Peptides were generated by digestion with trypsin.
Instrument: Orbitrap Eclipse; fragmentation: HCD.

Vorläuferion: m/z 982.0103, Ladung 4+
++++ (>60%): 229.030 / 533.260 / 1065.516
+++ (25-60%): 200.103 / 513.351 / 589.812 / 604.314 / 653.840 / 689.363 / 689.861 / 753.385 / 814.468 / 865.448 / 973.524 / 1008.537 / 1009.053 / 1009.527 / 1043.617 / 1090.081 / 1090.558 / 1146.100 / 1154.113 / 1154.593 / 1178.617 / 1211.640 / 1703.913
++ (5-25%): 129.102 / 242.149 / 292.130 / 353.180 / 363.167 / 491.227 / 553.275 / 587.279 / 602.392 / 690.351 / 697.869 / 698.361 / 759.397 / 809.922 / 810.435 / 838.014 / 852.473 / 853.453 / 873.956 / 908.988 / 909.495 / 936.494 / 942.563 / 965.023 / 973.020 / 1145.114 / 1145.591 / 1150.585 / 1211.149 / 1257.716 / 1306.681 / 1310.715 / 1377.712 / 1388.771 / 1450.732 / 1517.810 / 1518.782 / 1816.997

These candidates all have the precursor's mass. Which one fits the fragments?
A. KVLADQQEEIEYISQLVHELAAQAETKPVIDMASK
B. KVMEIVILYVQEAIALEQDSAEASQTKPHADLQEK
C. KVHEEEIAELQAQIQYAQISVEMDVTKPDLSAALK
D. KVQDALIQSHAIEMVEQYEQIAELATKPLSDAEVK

C (KVHEEEIAELQAQIQYAQISVEMDVTKPDLSAALK).

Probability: 99%
Labelled peaks: y6 = 602.392; y8 = 814.468; y9 = 942.563; y10 = 1043.617; y12 = 1257.716; y13 = 1388.771; y14 = 1517.810; y14++ = 759.397; y16 = 1703.913; y17 = 1816.997; y17++ = 908.988; y18++ = 973.020; y19++ = 1008.537; y20++ = 1090.081; y21++ = 1154.113; b7 = 865.448; b8 = 936.494; b9 = 1065.516; b9++ = 533.260; b10 = 1178.617; b10++ = 589.812; b11 = 1306.681; b11++ = 653.840; b12 = 1377.712; b12++ = 689.363; b13++ = 753.385; b14++ = 809.922; b15++ = 873.956; y1-H2O = 129.102; y21-H2O++ = 1145.114; y21-NH3++ = 1145.591; b20-H2O++ = 1146.100; int(QA) = 200.103; int(QY) = 292.130; int(QYA) = 363.167; int(QYAQ) = 491.227; b12++ iso1 = 689.861; y17++ iso1 = 909.495; y18++ iso1 = 973.524